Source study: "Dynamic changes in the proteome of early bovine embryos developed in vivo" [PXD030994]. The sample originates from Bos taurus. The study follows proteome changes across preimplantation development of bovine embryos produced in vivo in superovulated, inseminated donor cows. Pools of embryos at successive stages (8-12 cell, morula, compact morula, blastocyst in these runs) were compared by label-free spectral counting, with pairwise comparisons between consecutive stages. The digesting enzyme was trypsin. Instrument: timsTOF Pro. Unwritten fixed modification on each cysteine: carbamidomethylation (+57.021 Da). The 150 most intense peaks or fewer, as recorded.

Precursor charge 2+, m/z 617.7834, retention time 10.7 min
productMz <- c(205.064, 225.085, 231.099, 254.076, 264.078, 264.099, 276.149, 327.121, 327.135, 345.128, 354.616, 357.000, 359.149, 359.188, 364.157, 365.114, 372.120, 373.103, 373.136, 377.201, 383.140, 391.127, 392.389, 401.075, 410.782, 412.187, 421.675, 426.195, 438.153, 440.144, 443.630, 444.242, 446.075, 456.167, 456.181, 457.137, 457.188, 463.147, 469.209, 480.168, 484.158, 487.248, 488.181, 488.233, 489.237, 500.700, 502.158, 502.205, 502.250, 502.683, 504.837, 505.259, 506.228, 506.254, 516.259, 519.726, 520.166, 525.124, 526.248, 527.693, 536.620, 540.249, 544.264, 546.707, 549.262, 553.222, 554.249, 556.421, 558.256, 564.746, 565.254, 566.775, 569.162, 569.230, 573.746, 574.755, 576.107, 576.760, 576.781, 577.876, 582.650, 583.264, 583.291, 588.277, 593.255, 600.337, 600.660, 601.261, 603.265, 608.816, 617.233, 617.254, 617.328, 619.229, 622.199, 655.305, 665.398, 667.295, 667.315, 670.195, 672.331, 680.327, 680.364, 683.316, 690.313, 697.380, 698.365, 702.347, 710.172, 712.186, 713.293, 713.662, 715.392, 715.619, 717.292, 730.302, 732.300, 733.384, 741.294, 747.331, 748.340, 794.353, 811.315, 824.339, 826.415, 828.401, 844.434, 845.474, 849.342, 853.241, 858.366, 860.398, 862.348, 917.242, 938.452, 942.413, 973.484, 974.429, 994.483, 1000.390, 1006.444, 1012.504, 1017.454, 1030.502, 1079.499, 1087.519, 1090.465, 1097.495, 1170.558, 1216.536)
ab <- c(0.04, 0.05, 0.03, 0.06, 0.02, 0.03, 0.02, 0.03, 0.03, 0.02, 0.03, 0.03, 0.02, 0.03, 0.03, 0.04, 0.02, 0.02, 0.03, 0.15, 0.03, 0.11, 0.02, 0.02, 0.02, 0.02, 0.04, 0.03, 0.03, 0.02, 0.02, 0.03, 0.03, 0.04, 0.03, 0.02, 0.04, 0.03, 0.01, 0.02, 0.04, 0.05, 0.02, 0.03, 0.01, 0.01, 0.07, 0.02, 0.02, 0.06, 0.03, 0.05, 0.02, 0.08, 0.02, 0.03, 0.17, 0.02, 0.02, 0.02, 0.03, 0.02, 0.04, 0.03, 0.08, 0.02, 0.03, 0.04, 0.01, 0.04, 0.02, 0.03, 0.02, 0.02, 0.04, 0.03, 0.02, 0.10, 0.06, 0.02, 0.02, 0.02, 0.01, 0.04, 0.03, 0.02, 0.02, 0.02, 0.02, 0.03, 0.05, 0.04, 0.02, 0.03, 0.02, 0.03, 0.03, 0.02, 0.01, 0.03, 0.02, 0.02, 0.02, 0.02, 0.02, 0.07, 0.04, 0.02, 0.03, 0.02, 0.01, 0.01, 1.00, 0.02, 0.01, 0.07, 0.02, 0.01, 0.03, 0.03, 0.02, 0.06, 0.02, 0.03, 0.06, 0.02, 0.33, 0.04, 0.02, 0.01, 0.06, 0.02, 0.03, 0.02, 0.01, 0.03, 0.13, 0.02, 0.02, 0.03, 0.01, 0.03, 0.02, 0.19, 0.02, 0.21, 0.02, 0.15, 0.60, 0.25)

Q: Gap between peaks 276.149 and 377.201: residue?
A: The gap comes to 101.052. The residue that fits is threonine (T), residue mass 101.048.

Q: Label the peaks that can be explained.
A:
  205.064 b2
  276.149 y2
  359.188 y3-18
  373.136 internal-GGEE
  377.201 y3
  391.127 b4
  456.167 b5-64
  487.248 y8(2+)
  488.233 y4-17
  489.237 y4-17+i
  502.158 b5-18
  505.259 y4
  520.166 b5
  544.264 y10(2+)
  553.222 b6-64
  600.337 y5-18
  697.380 y6-18
  698.365 y6-17
  715.392 y6
  730.302 b7
  826.415 y7-18
  844.434 y7
  858.366 b8
  973.484 y8
  1012.504 y9-18
  1030.502 y9
  1087.519 y10

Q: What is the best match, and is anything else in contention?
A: M[+15.9949]GGEEPLQTEK (near certain, 99%)

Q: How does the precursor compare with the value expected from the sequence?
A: Since the calculated m/z is 617.7846, the error works out to -2.0 ppm.

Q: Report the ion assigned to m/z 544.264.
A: m/z 544.264 is labelled y10(2+), which refers to the last 10 residues (GGEEPLQTEK), charge 2+.